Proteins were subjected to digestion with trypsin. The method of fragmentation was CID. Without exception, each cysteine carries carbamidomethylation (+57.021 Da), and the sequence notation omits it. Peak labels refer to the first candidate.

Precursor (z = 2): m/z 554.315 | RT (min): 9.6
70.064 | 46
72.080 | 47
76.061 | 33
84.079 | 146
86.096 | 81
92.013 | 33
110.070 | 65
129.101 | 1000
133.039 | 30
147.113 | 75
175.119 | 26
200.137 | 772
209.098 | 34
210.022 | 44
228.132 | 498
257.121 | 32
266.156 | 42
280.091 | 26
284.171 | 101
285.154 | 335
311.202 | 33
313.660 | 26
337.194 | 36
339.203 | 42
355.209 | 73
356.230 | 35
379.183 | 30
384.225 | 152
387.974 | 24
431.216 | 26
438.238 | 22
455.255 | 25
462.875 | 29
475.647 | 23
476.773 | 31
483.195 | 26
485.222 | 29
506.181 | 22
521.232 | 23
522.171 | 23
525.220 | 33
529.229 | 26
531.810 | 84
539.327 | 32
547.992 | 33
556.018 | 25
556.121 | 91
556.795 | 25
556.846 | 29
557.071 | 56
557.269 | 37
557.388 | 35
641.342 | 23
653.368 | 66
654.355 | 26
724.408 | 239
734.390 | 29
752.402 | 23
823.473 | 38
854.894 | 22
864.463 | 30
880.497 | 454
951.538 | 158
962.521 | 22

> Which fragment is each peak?
72.080: V immonium | 84.079: K-NH3 immonium | 86.096: L/I immonium | 110.070: H immonium | 129.101: a2 | 147.113: y1 | 200.137: a3 | 228.132: b3 | 257.121: int. ANA | 284.171: y2 | 285.154: b4 | 355.209: y3 | 356.230: a5 | 384.225: b5 | 455.255: b6 | 539.327: y5 | 653.368: y6 | 724.408: y7 | 823.473: y8 | 880.497: y9 | 951.538: y10

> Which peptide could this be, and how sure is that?
GVAGVANALAHK (very high)

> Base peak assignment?
Peak m/z 129.101 -> a2: the first 2 residues (GV), charge 1+, minus CO.

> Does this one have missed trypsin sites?
No site was missed.